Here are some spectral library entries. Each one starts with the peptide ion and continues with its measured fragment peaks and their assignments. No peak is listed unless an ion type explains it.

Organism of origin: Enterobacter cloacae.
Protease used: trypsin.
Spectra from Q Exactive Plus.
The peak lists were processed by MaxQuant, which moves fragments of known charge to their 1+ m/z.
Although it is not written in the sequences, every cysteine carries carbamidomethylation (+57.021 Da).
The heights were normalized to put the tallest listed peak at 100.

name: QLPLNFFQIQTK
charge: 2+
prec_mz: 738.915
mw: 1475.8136
mz: [120.081, 129.103, 147.113, 183.150, 211.145, 214.156, 224.140, 242.151, 248.161, 322.177, 325.188, 359.195, 376.221, 472.257, 489.305, 599.353, 617.365, 747.387, 764.434, 860.471, 894.481, 911.499, 971.505, 1007.528, 1025.545, 1138.630, 1218.659, 1235.682]
intensity: [27, 29, 11, 31, 16, 59, 15, 17, 10, 7, 23, 6, 10, 8, 13, 40, 9, 15, 34, 12, 15, 23, 6, 7, 43, 12, 12, 100]
label: ["imm. F", "y1-H2O", "y1", "int LP-CO", "int LP", "a2", "b2-H2O", "b2", "y2", "b3-NH3", "int PLN", "y3-NH3", "y3", "int PLNF", "y4", "y5-H2O", "y5", "int PLNFFQ", "y6", "b7", "y7-NH3", "y7", "b8-NH3", "y8-H2O", "y8", "y9", "y10-NH3", "y10"]
Probability correct: 99%

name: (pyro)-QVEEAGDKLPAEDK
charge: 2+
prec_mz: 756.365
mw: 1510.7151
mz: [129.103, 130.086, 147.113, 169.097, 173.055, 183.113, 211.109, 244.130, 259.093, 262.140, 340.151, 373.172, 391.186, 413.168, 469.194, 540.233, 559.272, 672.354, 747.352, 800.447, 935.457, 953.450, 972.490, 1043.524, 1250.595]
intensity: [28, 12, 25, 6, 4, 14, 13, 8, 20, 26, 18, 5, 10, 7, 19, 5, 100, 16, 7, 11, 8, 24, 23, 5, 5]
label: ["y1-H2O", "y1-NH3", "y1", "int PA", "int GD", "a2", "b2", "y2-H2O", "int EE", "y2", "b3", "y3-H2O", "y3", "int PAED", "b4", "b5", "y5", "y6", "p-H2O++", "y7", "b9-H2O", "b9", "y9", "y10", "b12"]
Probability correct: 99%

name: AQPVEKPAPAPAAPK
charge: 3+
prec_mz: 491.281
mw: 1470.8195
mz: [129.103, 130.087, 147.113, 183.077, 200.103, 226.155, 240.135, 242.150, 244.166, 315.204, 337.187, 408.225, 454.268, 483.294, 622.354, 651.382, 722.417, 819.472, 947.567, 1076.612, 1175.680, 1272.733]
intensity: [46, 5, 13, 42, 49, 25, 40, 6, 39, 6, 5, 9, 12, 33, 4, 29, 5, 100, 7, 13, 7, 79]
label: ["y1-H2O", "y1-NH3", "y1", "b2-NH3", "b2", "y2-H2O", "int APA", "y5++", "y2", "y3", "int PAPA", "int PAPAA", "int PVEK", "y5", "int PVEKPA", "y7", "y8", "y9", "y10", "y11", "y12", "y13"]
Probability correct: 99%

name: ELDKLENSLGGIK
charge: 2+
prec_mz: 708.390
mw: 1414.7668
mz: [102.056, 129.103, 130.087, 147.113, 201.124, 215.140, 225.124, 228.135, 243.135, 244.130, 260.198, 317.219, 340.153, 358.162, 374.241, 486.258, 487.325, 574.355, 581.331, 599.346, 643.877, 688.399, 817.443, 930.526, 1058.625, 1156.588, 1173.652]
intensity: [7, 81, 16, 41, 6, 41, 11, 5, 7, 30, 21, 8, 8, 6, 26, 7, 7, 9, 25, 11, 10, 36, 93, 100, 31, 9, 53]
label: ["a1", "y1-H2O", "y1-NH3", "y1", "int SL", "a2", "b2-H2O", "int LGG", "b2", "int DK", "y2", "y3", "b3-H2O", "b3", "y4", "b4", "y5", "y6", "b5-H2O", "b5", "y12++", "y7", "y8", "y9", "y10", "b11", "y11"]
Probability correct: 99%

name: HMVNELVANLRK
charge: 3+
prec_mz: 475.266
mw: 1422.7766
mz: [102.056, 104.053, 110.072, 129.103, 130.086, 143.118, 147.113, 171.114, 241.111, 244.094, 257.161, 269.107, 350.163, 368.175, 407.271, 416.299, 482.217, 513.314, 530.342, 583.266, 584.352, 594.235, 601.379, 611.261, 683.422, 696.348, 700.447, 707.322, 724.346, 813.531, 823.409]
intensity: [12, 37, 21, 7, 2, 3, 3, 2, 2, 2, 3, 18, 3, 8, 2, 4, 20, 4, 24, 5, 9, 10, 100, 99, 6, 7, 60, 3, 34, 5, 2]
label: ["imm. E", "imm. M", "imm. H", "y1-H2O", "y1-NH3", "int VA-CO", "y1", "int VA", "a2", "int NE", "y4-NH3++", "b2", "b3-H2O", "b3", "y7++", "y3", "b4", "y4-NH3", "y4", "a5", "y5-NH3", "b5-NH3", "y5", "b5", "y6-NH3", "a6", "y6", "b6-NH3", "b6", "y7", "b7"]
Probability correct: 99%